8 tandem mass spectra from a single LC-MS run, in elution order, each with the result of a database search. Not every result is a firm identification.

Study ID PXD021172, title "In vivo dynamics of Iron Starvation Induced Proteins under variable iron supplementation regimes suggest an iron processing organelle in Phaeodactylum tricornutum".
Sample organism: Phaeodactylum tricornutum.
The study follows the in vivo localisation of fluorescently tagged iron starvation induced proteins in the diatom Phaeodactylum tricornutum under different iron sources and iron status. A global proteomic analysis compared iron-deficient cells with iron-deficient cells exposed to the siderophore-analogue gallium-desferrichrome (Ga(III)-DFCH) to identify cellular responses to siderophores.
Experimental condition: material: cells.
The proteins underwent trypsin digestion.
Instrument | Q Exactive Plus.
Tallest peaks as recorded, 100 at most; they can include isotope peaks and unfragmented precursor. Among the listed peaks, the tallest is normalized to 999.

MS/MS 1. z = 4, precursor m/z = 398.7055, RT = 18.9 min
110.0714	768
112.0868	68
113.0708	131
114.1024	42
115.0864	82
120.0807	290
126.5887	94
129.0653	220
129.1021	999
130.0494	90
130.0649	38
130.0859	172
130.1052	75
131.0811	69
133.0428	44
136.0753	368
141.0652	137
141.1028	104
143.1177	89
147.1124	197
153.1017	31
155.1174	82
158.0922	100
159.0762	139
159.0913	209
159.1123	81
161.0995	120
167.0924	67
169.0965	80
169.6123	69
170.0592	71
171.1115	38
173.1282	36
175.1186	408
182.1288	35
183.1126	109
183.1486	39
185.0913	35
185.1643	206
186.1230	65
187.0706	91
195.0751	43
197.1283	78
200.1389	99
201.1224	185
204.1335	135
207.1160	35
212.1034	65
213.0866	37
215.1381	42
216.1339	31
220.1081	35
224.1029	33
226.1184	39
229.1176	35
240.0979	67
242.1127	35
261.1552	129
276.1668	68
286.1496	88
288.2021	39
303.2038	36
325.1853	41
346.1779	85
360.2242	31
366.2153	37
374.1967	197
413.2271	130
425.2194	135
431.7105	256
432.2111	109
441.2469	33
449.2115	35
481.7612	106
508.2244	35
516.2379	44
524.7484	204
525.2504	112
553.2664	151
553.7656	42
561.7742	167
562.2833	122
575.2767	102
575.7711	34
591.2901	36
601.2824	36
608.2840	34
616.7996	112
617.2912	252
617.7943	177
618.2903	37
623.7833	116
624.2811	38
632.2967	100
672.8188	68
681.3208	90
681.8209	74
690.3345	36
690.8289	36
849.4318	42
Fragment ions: 175.12 (y1), 276.17 (y2), 413.23 (y3), 207.12 (y3^2+), 849.43 (y6), 425.22 (y6^2+), 481.76 (y7^2+), 561.77 (y8^2+), 158.09 (y1-NH3), 553.27 (y8-NH3^2+), 616.80 (y9-H2O^2+), 617.29 (y9-NH3^2+), 681.32 (y10-H2O^2+), 524.75 (b8-H2O^2+), 185.16 (a2), 110.07 (immonium H), 112.09 (immonium R-NH3), 133.04 (immonium C(cam)), 525.25 (b8-H2O^2+ isotope), 553.77 (y8-NH3^2+ isotope), 617.79 (y9-NH3^2+ isotope), 618.29 (y9-NH3^2+ 2nd isotope), 681.82 (y10-H2O^2+ isotope)
Hits: {"IVEQC[Carbamidomethyl]IH[Carbamidomethyl]ELHTR": 0.50, "IVEQC[Carbamidomethyl]IHE[Carbamidomethyl]LHTR": 0.25}

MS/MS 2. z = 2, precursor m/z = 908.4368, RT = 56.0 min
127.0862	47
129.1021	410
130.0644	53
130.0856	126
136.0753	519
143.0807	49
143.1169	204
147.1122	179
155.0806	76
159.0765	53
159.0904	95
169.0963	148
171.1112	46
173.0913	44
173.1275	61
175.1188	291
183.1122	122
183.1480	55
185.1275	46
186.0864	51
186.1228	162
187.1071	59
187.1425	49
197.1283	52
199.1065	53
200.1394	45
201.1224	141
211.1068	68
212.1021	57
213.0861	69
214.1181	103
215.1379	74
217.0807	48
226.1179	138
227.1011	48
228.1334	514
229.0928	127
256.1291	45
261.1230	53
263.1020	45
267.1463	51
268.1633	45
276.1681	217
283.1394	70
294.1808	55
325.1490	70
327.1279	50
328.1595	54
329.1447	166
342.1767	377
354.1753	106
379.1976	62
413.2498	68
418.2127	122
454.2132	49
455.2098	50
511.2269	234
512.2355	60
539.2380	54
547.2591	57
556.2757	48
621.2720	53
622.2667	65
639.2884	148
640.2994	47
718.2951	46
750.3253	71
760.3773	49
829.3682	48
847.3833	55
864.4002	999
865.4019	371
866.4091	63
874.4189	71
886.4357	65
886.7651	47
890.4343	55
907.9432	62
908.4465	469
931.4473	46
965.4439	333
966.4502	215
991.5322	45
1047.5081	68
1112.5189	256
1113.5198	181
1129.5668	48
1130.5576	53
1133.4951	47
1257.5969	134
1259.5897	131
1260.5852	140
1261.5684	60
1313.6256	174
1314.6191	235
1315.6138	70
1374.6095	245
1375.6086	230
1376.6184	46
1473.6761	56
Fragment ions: 147.11 (y1), 294.18 (y2), 454.21 (y3), 511.23 (y4), 639.29 (y5), 864.40 (y7), 965.44 (y8), 1112.52 (y9), 1259.59 (y10), 1374.61 (y11), 1473.68 (y12), 228.13 (b2), 342.18 (b3), 556.28 (b5), 129.10 (y1-H2O), 130.09 (y1-NH3), 276.17 (y2-H2O), 622.27 (y5-NH3), 750.33 (y6-NH3), 847.38 (y7-NH3), 211.11 (b2-NH3), 325.15 (b3-NH3), 539.24 (b5-NH3), 200.14 (a2), 328.16 (internal NNV), 329.14 (internal NVD), 354.18 (internal PQQ), 718.30 (internal PQQGC[Carbamidomethyl]F), 865.40 (y7 isotope), 866.41 (y7 2nd isotope), 966.45 (y8 isotope), 1113.52 (y9 isotope), 1260.59 (y10 isotope), 1375.61 (y11 isotope), 1376.62 (y11 2nd isotope)
Hits: {"LNNVDFFTPQQGC[Carbamidomethyl]FK via the M+1 peak": 0.99}
Explained intensity: 52%

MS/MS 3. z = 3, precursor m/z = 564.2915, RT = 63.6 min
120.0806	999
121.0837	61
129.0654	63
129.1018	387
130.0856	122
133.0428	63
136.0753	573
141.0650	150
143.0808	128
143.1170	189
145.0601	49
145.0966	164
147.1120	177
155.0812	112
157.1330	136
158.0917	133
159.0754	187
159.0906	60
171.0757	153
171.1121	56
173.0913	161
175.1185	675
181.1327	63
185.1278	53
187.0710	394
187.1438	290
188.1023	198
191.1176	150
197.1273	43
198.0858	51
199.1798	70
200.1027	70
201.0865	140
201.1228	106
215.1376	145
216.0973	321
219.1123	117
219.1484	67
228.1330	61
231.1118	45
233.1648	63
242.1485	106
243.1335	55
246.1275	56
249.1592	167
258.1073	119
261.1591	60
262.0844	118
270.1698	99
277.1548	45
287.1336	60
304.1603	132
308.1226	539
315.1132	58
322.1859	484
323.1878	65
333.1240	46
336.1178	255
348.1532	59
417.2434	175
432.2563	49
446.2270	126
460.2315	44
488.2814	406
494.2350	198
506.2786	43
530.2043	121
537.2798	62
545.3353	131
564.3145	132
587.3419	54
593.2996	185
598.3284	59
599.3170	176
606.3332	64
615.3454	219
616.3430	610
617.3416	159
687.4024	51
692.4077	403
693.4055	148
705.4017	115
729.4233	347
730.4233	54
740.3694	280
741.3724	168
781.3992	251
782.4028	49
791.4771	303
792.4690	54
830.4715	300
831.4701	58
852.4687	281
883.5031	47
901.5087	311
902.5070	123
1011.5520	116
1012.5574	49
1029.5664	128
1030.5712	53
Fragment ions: 175.12 (y1), 304.16 (y2), 417.24 (y3), 488.28 (y4), 616.34 (y5), 729.42 (y6), 830.47 (y7), 901.51 (y8), 1029.57 (y9), 216.10 (b2), 287.13 (b3), 158.09 (y1-NH3), 598.33 (y5-H2O), 599.32 (y5-NH3), 883.50 (y8-H2O), 1011.55 (y9-H2O), 506.28 (y9-H2O^2+), 198.09 (b2-H2O), 530.20 (b5-H2O), 188.10 (a2), 315.11 (internal ATC[Carbamidomethyl]-H2O), 333.12 (internal ATC[Carbamidomethyl]), 133.04 (immonium C(cam)), 617.34 (y5 isotope), 730.42 (y6 isotope), 831.47 (y7 isotope), 902.51 (y8 isotope), 1012.56 (y9-H2O isotope), 1030.57 (y9 isotope)
Hits: {"NTATC[Carbamidomethyl]IQATLQALER via the M+1 peak": 0.99}
Explained intensity: 31%

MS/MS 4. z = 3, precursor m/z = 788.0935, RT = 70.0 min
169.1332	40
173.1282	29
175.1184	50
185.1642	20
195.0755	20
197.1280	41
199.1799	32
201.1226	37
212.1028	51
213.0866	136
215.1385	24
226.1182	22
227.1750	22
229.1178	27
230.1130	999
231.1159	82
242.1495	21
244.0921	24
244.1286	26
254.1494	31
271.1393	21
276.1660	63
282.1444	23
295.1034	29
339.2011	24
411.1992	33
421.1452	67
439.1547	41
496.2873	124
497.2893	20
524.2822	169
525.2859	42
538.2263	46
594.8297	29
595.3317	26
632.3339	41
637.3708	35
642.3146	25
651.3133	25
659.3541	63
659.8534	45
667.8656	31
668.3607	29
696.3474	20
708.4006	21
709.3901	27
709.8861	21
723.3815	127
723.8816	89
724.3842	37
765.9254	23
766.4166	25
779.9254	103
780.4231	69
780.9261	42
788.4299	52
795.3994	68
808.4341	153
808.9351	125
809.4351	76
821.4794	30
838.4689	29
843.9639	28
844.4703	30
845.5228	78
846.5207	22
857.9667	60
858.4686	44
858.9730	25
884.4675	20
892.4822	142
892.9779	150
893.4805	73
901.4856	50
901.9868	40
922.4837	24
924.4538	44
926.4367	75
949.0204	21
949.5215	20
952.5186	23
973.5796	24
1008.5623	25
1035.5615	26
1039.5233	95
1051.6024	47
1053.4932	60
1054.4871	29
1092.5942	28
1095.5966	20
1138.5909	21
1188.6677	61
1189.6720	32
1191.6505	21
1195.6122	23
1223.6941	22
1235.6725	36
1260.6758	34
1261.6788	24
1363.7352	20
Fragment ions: 230.11 (y2), 952.52 (y18^2+), 212.10 (y2-H2O), 213.09 (y2-NH3), 594.83 (y11-H2O^2+), 766.42 (y14-H2O^2+), 1039.52 (b10-H2O), 1138.59 (b11-H2O), 901.49 (b17-H2O^2+), 226.12 (internal GVS-H2O), 244.13 (internal GVS), 231.12 (y2 isotope), 595.33 (y11-H2O^2+ isotope), 901.99 (b17-H2O^2+ isotope)
Hits: {"[Carbamidomethyl]-AAQMGILALMVHEQLGVSLIPN": 0.15, "AAQMGILALMVH[Carbamidomethyl]EQLGVSLIPN": 0.10, "AAQMGILALMVHE[Carbamidomethyl]QLGVSLIPN": 0.05}

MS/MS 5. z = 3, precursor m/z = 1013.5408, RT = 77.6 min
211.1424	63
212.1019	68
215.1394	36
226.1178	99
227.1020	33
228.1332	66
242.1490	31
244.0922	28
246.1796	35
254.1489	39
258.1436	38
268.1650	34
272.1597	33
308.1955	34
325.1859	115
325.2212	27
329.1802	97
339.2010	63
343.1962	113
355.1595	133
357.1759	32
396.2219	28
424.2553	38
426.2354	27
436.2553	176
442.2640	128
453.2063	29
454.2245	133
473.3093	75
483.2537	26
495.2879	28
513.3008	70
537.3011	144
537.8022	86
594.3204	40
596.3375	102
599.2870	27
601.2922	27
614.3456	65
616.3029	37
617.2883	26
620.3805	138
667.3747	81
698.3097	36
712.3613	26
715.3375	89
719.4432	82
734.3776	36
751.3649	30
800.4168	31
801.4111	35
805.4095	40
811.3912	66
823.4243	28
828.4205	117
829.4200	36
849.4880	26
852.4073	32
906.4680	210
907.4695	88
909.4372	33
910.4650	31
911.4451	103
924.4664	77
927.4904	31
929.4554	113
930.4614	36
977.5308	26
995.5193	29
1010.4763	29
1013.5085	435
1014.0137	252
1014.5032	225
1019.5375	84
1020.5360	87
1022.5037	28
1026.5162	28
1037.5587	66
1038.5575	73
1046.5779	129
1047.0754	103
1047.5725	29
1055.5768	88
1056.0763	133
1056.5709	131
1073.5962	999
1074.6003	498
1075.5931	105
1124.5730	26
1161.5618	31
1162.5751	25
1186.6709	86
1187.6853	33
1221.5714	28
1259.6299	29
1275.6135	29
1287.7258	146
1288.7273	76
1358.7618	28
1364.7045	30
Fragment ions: no ion series assigned
Hits: unidentified

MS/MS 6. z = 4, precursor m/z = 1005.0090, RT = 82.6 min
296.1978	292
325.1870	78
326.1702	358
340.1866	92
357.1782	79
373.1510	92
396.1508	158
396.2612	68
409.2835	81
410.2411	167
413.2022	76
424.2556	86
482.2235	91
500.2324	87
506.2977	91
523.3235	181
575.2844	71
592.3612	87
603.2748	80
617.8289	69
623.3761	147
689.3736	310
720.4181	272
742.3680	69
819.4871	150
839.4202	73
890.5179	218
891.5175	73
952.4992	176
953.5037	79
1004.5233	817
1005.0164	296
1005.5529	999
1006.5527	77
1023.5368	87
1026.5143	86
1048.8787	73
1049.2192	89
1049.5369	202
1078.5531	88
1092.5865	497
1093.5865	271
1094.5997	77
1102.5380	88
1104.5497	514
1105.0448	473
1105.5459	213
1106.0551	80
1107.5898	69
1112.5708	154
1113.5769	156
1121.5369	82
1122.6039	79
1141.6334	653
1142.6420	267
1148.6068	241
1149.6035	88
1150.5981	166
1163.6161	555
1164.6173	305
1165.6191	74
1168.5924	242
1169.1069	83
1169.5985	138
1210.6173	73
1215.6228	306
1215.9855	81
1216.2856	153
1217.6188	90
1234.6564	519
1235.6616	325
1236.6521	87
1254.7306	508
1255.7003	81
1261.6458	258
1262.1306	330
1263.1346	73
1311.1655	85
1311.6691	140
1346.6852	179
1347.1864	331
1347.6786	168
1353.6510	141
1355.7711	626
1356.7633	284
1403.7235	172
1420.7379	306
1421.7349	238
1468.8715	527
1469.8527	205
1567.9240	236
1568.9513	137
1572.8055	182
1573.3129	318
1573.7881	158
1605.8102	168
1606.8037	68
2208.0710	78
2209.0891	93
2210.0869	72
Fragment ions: 592.36 (y5), 720.42 (y6), 819.49 (y7), 410.24 (y7^2+), 890.52 (y8), 1092.59 (y10), 1163.62 (y11), 1234.66 (y12), 617.83 (y12^2+), 1420.74 (y13), 1605.81 (y15), 2208.07 (y20), 1104.55 (y20^2+), 1168.59 (y21^2+), 1261.65 (y22^2+), 1311.17 (y23^2+), 1346.69 (y24^2+), 1572.81 (y28^2+), 1048.88 (y28^3+), 373.15 (b3), 1217.62 (y12-NH3), 1403.72 (y13-NH3), 326.17 (internal PVE), 340.19 (internal PEL), 413.20 (internal PVES), 500.23 (internal PVESS), 603.27 (internal PQYDV), 623.38 (internal PELLAV), 891.52 (y8 isotope), 1049.22 (y28^3+ isotope), 1093.59 (y10 isotope), 1105.04 (y20^2+ isotope), 1105.55 (y20^2+ 2nd isotope), 1106.06 (y20^2+ 3rd isotope), 1164.62 (y11 isotope), 1165.62 (y11 2nd isotope), 1235.66 (y12 isotope), 1311.67 (y23^2+ isotope), 1347.19 (y24^2+ isotope), 1347.68 (y24^2+ 2nd isotope), 1421.73 (y13 isotope), 1573.31 (y28^2+ isotope), 1606.80 (y15 isotope), 2209.09 (y20 isotope), 2210.09 (y20 2nd isotope)
Hits: {"DAWPVESSPELLAVWKPQYDVNAWAASDAVQAAFKR via the M+1 peak": 0.99}
Explained intensity: 45%

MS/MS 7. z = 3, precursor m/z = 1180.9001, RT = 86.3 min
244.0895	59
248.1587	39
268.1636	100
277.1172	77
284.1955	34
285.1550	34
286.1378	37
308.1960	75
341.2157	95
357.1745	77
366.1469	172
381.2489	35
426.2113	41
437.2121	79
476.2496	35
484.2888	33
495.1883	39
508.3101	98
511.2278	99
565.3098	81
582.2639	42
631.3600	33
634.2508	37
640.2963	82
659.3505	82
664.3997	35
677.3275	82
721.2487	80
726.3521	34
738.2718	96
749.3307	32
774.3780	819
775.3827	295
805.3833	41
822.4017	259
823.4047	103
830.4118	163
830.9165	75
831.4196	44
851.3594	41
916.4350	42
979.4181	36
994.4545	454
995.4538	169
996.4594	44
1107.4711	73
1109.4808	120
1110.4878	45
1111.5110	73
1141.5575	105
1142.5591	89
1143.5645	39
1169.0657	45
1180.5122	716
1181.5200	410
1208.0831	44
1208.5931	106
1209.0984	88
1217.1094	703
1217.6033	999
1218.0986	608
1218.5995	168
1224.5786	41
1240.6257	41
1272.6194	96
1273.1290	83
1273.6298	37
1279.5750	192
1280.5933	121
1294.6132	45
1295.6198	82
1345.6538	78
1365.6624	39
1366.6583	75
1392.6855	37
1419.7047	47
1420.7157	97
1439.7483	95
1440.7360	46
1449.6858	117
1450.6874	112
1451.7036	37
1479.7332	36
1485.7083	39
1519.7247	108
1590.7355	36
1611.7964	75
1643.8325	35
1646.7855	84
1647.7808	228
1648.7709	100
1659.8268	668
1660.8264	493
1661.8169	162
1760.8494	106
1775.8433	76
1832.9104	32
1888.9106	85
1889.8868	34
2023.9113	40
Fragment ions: 437.21 (y3), 565.31 (y4), 822.40 (y6), 994.45 (y8), 1109.48 (y9), 1279.58 (y11), 640.30 (y11^2+), 1392.69 (y12), 1449.69 (y13), 1659.83 (y15), 830.41 (y15^2+), 1217.11 (y22^2+), 366.15 (b3), 495.19 (b4), 677.33 (y5-NH3), 805.38 (y6-NH3), 1208.08 (y22-H2O^2+), 1208.59 (y22-NH3^2+), 1272.62 (y23-NH3^2+), 721.25 (b6-H2O), 244.09 (internal DQ), 268.16 (internal PLG), 277.12 (internal FE), 284.20 (internal LGL), 286.14 (internal VAD), 308.20 (internal PPL), 341.22 (internal GLVA), 381.25 (internal PLGL), 659.35 (internal PPLGFF), 823.40 (y6 isotope), 830.92 (y15^2+ isotope), 831.42 (y15^2+ 2nd isotope), 995.45 (y8 isotope), 996.46 (y8 2nd isotope), 1110.49 (y9 isotope), 1209.10 (y22-NH3^2+ isotope), 1217.60 (y22^2+ isotope), 1218.10 (y22^2+ 2nd isotope), 1218.60 (y22^2+ 3rd isotope), 1273.13 (y23-NH3^2+ isotope), 1273.63 (y23-NH3^2+ 2nd isotope), 1450.69 (y13 isotope), 1660.83 (y15 isotope), 1661.82 (y15 2nd isotope)
Hits: {"M[Oxidation]AFEDELGAQPPLGFFDPLGLVADGDQEKFDR": 0.90}
Explained intensity: 57%

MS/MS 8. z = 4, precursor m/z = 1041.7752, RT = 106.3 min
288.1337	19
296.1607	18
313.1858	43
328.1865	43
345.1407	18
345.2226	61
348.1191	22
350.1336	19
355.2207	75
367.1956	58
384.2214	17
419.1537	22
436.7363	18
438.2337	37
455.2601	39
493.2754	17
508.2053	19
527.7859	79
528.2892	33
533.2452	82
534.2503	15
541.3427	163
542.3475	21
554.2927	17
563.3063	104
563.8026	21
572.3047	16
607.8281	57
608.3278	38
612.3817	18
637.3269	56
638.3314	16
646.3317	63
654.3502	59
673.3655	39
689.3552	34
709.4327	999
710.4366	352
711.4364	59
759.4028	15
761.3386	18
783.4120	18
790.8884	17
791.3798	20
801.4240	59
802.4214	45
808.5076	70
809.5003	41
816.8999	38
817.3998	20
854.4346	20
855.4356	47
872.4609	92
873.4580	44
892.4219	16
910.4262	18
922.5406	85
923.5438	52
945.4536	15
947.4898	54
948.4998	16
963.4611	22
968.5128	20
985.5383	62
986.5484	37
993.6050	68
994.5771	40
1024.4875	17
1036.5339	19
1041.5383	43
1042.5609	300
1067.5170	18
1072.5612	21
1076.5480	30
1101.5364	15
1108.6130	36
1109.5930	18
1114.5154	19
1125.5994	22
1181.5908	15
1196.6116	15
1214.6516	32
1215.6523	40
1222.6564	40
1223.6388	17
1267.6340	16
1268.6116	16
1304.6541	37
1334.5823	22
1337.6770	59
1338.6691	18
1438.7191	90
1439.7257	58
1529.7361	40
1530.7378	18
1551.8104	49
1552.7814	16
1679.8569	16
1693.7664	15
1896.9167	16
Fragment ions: 345.22 (y3), 541.34 (y5), 612.38 (y6), 709.43 (y7), 355.22 (y7^2+), 808.51 (y8), 922.54 (y9), 1108.61 (y11), 1222.66 (y12), 1337.68 (y13), 1438.72 (y14), 1551.81 (y15), 1679.86 (y16), 313.19 (b3), 384.22 (b4), 455.26 (b5), 654.35 (b7), 801.42 (b8), 872.46 (b9), 985.54 (b10), 1072.56 (b11), 1214.65 (b13), 296.16 (b3-NH3), 367.20 (b4-NH3), 438.23 (b5-NH3), 637.33 (b7-NH3), 783.41 (b8-H2O), 854.43 (b9-H2O), 855.44 (b9-NH3), 968.51 (b10-NH3), 1125.60 (b12-H2O), 288.13 (internal TW), 345.14 (internal SEQ), 350.13 (internal AYD), 542.35 (y5 isotope), 638.33 (b7-NH3 isotope), 710.44 (y7 isotope), 711.44 (y7 2nd isotope), 802.42 (b8 isotope), 873.46 (b9 isotope), 923.54 (y9 isotope), 986.55 (b10 isotope), 1215.65 (b13 isotope), 1338.67 (y13 isotope), 1439.73 (y14 isotope)
Hits: {"QALAAQAFALSAAYDSAIATWFSEQLTDNDANVPAPVVAR": 0.75}